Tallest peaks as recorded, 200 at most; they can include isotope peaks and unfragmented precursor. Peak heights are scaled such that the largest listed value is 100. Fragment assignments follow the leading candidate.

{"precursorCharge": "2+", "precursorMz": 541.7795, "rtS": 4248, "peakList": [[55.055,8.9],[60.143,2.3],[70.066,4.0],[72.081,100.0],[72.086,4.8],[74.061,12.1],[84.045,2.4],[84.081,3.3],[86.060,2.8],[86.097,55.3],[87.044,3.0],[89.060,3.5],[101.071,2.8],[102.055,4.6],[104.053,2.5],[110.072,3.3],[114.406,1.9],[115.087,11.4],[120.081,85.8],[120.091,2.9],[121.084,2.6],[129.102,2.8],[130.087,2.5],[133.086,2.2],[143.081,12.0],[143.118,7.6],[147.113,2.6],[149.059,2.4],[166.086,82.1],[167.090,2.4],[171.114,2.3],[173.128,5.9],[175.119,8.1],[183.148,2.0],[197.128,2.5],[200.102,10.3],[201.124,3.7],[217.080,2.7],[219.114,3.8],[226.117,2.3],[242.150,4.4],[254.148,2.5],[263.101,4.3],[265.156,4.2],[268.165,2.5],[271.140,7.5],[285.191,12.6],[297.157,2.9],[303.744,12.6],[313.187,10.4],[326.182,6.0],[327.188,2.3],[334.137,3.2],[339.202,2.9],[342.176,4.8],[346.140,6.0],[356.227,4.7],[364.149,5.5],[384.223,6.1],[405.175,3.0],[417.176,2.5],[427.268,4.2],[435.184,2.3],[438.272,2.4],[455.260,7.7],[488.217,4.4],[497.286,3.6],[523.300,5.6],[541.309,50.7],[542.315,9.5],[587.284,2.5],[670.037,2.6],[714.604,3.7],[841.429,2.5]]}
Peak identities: 166.086 y1+ +F, 265.156 y2+ +V, 143.081 b2+ +AA, 200.102 b3+ +G, 313.187 b4+ +I, 384.223 b5+ +A, 455.260 b6+ +A, 115.087 a2+, 285.191 a4+, 356.227 a5+, 427.268 a6+, 143.118 GI-CO internal, 171.114 GI internal, 173.128 TV-CO internal, 201.124 TV internal, 217.080 DT internal, 219.114 AF internal, 242.150 AGI internal, 263.101 FD internal, 334.137 AFD internal, 346.140 FDT-H2O internal, 364.149 FDT internal, 405.175 AAFD internal, 435.184 AFDT internal, 72.081 imm. V, 74.061 imm. T, 86.097 imm. L/I, 120.081 imm. F, 121.084 imm. F isotope, 167.090 y1+ isotope
Top hit: AAGIAAFDTVF (confidence 99%)
PTMs: none; Chemical formula: C51H75N11O15; Precursor mass error: +0.0 ppm; Explained intensity: 69%; Backbone bonds with an ion: 7 of 10; Source protein: Citrate lyase subunit beta (FTRO_0012050, A0A3F3H7S4); Protein positions: 189-199; Peptide ends: one end was not made by the enzyme; Residues the ladder does not order: F7-T9

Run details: organism=Fructobacillus tropaeoli. Conditions of this sample: strain: CRL 2034; material: cell-free extract; medium: MRSf; time: 24 h growth; extract: size-exclusion chromatography selenium peak fraction, trypsin digest. The peptides come from proteins digested with trypsin. The instrument was Q Exactive HF, and the fragmentation method was HCD.